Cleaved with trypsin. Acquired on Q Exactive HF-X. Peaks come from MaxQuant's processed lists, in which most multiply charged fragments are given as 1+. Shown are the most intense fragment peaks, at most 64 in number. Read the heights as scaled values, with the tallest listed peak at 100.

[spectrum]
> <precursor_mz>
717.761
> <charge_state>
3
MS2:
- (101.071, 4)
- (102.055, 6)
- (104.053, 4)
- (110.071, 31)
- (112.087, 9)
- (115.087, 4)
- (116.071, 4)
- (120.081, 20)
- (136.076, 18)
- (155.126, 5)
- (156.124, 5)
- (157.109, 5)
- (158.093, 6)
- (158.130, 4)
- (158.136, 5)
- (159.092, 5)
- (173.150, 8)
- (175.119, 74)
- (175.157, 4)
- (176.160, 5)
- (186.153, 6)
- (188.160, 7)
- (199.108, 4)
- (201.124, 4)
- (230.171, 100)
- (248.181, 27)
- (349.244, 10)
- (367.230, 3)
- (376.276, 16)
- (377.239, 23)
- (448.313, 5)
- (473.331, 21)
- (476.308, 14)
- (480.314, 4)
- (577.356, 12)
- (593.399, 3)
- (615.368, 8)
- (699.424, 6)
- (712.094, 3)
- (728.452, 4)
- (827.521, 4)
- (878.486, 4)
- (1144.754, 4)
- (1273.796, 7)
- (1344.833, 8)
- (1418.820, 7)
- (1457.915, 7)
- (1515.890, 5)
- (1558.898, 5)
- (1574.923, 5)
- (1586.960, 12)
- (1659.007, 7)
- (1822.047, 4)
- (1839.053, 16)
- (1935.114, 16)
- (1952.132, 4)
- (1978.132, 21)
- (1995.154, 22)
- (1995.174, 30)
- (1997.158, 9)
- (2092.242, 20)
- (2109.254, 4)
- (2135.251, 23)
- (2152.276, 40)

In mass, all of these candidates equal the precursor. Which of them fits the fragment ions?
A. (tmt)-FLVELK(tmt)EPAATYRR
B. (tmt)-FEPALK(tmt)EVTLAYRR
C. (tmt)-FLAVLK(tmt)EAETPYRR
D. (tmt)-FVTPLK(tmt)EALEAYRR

Option: D; peptide: (tmt)-FVTPLK(tmt)EALEAYRR. Matched b and y ion counts: 2 for A, 3 for B, 2 for C and 11 for D.

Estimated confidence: 99%
Ions assigned:
| m/z | ion |
|---|---|
| 175.119 | y1 |
| 878.486 | y7 |
| 1574.923 | y11 |
| 377.239 | b1 |
| 476.308 | b2 |
| 577.356 | b3 |
| 1144.754 | b6 |
| 1273.796 | b7 |
| 1344.833 | b8 |
| 1457.915 | b9 |
| 1586.960 | b10 |
| 157.109 | y1-H2O |
| 158.093 | y1-NH3 |
| 349.244 | a1 |
| 448.313 | a2 |
| 712.094 | precursor-NH3+++ |
| 102.055 | imm. E |
| 112.087 | imm. R-NH3 |
| 120.081 | imm. F |
| 136.076 | imm. Y |
| 230.171 | cleaved tag |